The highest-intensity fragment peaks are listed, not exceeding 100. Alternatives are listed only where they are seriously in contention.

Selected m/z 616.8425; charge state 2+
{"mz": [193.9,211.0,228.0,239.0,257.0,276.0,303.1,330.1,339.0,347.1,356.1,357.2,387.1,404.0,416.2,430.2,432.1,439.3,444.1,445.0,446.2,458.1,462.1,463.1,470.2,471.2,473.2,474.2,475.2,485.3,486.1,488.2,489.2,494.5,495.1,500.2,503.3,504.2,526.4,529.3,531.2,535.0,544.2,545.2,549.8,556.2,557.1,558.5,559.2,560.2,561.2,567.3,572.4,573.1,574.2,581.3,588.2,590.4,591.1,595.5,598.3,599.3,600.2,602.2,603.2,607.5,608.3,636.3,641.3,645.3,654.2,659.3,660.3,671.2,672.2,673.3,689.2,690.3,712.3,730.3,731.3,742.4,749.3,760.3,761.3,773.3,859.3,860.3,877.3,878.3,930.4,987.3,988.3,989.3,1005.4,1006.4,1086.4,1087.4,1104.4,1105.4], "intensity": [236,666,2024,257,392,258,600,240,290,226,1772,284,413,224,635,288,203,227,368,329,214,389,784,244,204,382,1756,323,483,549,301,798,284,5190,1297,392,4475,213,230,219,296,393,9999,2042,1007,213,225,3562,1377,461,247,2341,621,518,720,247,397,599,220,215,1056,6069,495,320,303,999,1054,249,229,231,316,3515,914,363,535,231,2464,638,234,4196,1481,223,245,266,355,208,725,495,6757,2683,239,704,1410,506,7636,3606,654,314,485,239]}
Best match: VQQFADAGIRK 99%
Elemental formula: C54H89N17O16
Error: +2.5 ppm
Intensity explained: 64%
Cleavages seen: 10 of 10
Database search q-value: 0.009
Precursor neutral mass: 1231.670 Da
Peptide ends: one end was not made by the enzyme
Fragment matches:
y5	544.2
y9	1005.4
y8	877.3
y9^2 or b4	503.3
y7	730.3
y9+i	1006.4
y6	659.3
y8+i	878.3
b6	689.2
y10^2	567.3
y5+i	545.2
b2	228.0
b3	356.1
y4	473.2
y7+i	731.3
y9-17	988.3
p-18^2	607.5
y6+i	660.3
y8-18	859.3
b5	574.2
b2-17	211.0
b10	1086.4
b6+i	690.3
y3	416.2
y2	303.1
b6-17	672.2
y9-17+i	989.3
a4	475.2
b6-18	671.2
y4+i	474.2
b10+i	1087.4
b3-17	339.0
b3+i	357.2
b7	760.3
b9	930.4
y7-18	712.3
b6-17+i	673.3
y6-18	641.3
b5-17	557.1
b5-18	556.2

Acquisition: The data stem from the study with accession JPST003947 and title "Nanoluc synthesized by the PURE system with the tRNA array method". Nanoluc translated in vitro in the PURE system with tRNA array templates; protein digested and peptides analysed by LC-MS/MS on an LTQ Orbitrap Velos. The sample: material: in vitro translated Nanoluc protein. The proteins had been digested by trypsin. Acquisition details: instrument LTQ Orbitrap Velos, fragmentation CID. MS2 resolution: low (0.5 m/z tolerance).